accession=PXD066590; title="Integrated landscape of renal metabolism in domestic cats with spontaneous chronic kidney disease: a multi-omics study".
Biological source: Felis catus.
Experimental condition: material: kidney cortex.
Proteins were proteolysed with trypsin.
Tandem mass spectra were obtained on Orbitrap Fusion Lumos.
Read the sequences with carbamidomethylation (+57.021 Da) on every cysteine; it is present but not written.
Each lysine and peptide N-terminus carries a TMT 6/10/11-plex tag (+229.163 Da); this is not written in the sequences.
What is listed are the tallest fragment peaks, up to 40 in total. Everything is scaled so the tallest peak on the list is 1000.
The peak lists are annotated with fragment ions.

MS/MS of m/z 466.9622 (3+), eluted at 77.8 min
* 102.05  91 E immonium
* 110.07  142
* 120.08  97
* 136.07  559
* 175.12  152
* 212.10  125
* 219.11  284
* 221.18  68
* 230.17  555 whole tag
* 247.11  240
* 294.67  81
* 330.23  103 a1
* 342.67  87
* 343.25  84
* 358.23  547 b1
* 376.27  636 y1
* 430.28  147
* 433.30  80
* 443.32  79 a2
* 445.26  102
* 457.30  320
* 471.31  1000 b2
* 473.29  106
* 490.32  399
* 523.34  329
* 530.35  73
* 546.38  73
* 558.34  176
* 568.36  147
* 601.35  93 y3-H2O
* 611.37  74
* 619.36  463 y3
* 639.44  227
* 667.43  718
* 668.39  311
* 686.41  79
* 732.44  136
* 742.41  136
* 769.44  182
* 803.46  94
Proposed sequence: QLIVPNEK
Posterior probability: 75%
Other contenders: QLIVPENK (10%)
These differ by one swap of neighbours.